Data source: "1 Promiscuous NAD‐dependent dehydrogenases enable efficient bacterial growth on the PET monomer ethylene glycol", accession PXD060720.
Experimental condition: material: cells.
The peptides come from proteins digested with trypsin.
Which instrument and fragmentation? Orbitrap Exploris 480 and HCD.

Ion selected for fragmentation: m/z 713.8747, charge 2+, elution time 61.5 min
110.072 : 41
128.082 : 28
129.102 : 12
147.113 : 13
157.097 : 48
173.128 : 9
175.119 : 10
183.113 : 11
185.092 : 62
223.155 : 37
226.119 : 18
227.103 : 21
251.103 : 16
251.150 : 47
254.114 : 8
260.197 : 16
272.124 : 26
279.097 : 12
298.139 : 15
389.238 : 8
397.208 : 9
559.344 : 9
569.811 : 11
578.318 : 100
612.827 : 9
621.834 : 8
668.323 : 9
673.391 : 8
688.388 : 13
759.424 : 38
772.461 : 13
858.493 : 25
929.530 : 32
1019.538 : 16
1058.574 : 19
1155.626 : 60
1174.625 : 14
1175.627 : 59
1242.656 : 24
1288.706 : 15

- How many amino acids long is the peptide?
  14 residues.

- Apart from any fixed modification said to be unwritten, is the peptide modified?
  No, nothing to report.

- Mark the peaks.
  129.102 y(1)-H2O, 147.113 y(1), 157.097 a(2), 185.092 b(2), 227.103 int PE, 254.114 b(3)-H2O, 260.197 y(2), 272.124 b(3), 298.139 int PEA, 389.238 y(3), 397.208 int PEAV, 559.344 y(5), 578.318 y(11)++, 612.827 y(12)-H2O++, 621.834 y(12)++, 668.323 b(7), 688.388 y(6), 759.424 y(7), 858.493 y(8), 929.530 y(9), 1058.574 y(10), 1155.626 y(11), 1242.656 y(12)

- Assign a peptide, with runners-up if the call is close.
  SPSPEAVAEAVELK (0.99)

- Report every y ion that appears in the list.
  y1, y2, y3, y5, y6, y7, y8, y9, y10, y11 and y12.

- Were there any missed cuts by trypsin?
  Missed sites: 0.

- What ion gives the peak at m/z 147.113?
  The ion at m/z 147.113 is y(1), corresponding to the last residue (K), charge 1+.

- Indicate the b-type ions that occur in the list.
  b2, b3 and b7.